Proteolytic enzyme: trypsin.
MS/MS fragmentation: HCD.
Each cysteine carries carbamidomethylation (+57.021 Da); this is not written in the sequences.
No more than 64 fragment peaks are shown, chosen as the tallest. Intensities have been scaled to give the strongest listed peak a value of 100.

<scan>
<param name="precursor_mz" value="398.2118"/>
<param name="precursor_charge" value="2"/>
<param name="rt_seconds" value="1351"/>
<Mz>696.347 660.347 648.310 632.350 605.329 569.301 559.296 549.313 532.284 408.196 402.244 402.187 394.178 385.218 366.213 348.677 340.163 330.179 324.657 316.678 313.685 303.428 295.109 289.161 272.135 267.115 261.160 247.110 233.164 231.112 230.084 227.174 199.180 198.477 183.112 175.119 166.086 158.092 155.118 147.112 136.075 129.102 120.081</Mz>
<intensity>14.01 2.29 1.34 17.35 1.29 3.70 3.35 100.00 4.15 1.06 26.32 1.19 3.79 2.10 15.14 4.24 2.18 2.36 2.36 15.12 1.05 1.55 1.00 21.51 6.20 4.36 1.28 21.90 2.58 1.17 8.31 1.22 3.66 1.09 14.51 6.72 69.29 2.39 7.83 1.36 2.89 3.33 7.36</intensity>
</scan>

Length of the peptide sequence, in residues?
Length: 7 residues.

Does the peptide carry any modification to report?
Yes, record oxidation on M2.

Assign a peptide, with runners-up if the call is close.
VM(ox)FAVGR
Confidence in the match: high

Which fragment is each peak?
175.119	y1
402.244	y4
549.313	y5
696.347	y6
348.677	y6++
247.110	b2
394.178	b3
158.092	y1-NH3
385.218	y4-NH3
532.284	y5-NH3
632.350	y6-CH4SO
316.678	y6-CH4SO++
340.163	y6-NH3++
183.112	b2-CH4SO
330.179	b3-CH4SO
366.213	precursor-CH4SO++
267.115	internal M(ox)F-CO
295.109	internal M(ox)F
120.081	immonium F